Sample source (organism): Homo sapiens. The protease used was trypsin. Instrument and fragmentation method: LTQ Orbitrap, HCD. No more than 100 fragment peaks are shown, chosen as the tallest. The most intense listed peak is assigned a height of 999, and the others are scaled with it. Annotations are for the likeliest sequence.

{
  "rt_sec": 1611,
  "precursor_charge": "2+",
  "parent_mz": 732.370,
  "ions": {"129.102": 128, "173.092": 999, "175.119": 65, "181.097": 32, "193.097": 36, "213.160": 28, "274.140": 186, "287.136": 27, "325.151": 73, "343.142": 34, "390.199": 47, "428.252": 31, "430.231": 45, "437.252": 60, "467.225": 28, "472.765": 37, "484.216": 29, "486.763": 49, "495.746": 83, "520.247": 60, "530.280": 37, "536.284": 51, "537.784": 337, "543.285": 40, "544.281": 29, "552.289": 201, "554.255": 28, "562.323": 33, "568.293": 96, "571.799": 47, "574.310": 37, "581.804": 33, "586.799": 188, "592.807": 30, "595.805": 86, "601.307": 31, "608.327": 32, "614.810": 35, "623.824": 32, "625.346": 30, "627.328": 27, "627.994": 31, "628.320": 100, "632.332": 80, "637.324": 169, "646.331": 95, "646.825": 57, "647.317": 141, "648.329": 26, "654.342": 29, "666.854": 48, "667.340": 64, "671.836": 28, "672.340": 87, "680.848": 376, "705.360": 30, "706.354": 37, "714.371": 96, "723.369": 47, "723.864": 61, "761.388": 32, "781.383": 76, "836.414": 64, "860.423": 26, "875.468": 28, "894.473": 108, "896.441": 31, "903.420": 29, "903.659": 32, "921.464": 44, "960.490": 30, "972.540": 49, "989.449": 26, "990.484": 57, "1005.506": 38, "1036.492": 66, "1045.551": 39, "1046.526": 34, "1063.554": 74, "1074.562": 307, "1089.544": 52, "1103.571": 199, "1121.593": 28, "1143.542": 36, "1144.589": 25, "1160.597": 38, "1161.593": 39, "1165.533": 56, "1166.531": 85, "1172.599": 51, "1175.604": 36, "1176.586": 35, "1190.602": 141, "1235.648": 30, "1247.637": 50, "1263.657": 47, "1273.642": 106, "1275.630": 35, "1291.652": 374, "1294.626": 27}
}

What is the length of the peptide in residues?
The peptide is 17 residues long.

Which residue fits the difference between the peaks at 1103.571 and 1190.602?
The gap is 87.031, which matches serine (S), residue mass 87.032.

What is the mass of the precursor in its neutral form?
Subtract 1.00728 from the m/z and multiply the result by 2: 1462.725 Da.

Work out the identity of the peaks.
y2 (173.092); y3 (274.140); b4 (343.142); b9^2 (390.199); internal PGGPK (437.252); b12^2 (495.746); b13-H2O^2 (543.285); b13^2 (552.289); b6 (568.293); b14-H2O^2 (586.799); b14^2 (595.805); b15-H2O^2 (637.324); b15^2 (646.331); y16^2 (666.854); y8-H2O (667.340); parent-H2O^2 (723.369); parent-NH3^2 (723.864); y10-H2O (781.383); b10 (836.414); y11 (896.441); b12 (990.484); b13 (1103.571); y13 (1121.593); y14-NH3 (1161.593); b14-H2O (1172.599); b14 (1190.602); y15 (1235.648); a15 (1263.657); b15-H2O (1273.642); b15 (1291.652)

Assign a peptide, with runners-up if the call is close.
MPGGPKPGGGPGLSTPG
Estimated probability: 0.99
Alternative assignments: none in contention

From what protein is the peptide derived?
Splicing factor, proline- and glutamine-rich (SFPQ, P23246), residues 212 to 228.

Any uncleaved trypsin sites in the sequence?
Missed cleavages: none.

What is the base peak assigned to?
m/z 173.092: y2, the last 2 residues (PG), charge 1+.

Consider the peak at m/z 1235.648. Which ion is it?
Peak at m/z 1235.648, assigned y15: the last 15 residues (GGPKPGGGPGLSTPG), charge 1+.